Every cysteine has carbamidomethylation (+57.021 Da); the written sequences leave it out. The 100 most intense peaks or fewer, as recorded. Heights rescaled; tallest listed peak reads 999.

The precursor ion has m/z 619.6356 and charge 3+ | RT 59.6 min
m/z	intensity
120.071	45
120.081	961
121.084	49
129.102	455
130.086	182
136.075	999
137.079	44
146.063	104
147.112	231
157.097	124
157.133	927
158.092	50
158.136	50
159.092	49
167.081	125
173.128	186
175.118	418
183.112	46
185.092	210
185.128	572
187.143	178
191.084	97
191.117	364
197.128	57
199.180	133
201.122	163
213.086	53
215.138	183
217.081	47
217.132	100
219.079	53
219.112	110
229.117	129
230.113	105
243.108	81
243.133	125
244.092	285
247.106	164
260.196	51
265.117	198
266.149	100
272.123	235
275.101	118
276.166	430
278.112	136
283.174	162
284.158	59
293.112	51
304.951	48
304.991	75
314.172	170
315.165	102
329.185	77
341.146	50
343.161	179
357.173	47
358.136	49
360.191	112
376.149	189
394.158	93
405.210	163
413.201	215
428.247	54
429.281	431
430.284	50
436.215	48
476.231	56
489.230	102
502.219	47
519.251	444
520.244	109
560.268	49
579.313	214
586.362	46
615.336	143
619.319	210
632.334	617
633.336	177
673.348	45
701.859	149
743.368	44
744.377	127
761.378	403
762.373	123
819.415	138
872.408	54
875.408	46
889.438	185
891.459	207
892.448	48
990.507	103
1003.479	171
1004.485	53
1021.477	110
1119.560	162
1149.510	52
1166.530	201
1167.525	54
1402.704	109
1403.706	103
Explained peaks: 136.075 (Y immonium); 137.079 (Y immonium isotope); 157.133 (a2); 158.092 (y1-NH3); 158.136 (a2 isotope); 175.118 (y1); 185.128 (b2); 276.166 (y2); 314.172 (b3); 357.173 (internal ELN); 376.149 (internal EYT-H2O); 394.158 (internal EYT); 405.210 (y3); 436.215 (y7-H2O^2+); 502.219 (y4-NH3); 519.251 (y4); 560.268 (b5-H2O); 632.334 (y5); 633.336 (y5 isotope); 673.348 (b6-H2O); 743.368 (y6-H2O); 761.378 (y6); 872.408 (y7-NH3); 889.438 (y7); 1003.479 (y8); 1004.485 (y8 isotope); 1149.510 (y9-NH3); 1166.530 (y9); 1167.525 (y9 isotope)
Peptide candidates:
1. ALEYTIYNQELNETR (confidence 99%)
Formula: C81H125N21O29
Theoretical neutral mass: 1855.8952 Da
Explained intensity: 40%
Bonds covered: 11 of 14
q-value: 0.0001
Source protein: Structural maintenance of chromosomes protein 3 (Smc3, Q9CW03)
Location: 222-236
Observed mass: 1855.885 Da
Order not shown by the fragments: A1-L2, Y4-I6

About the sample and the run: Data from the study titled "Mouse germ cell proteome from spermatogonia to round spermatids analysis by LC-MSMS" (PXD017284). The sample is from Mus musculus. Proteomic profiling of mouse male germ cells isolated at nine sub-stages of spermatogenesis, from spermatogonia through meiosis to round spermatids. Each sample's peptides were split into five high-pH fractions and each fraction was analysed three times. The proteins had been digested by trypsin. Setup: Q Exactive HF, HCD.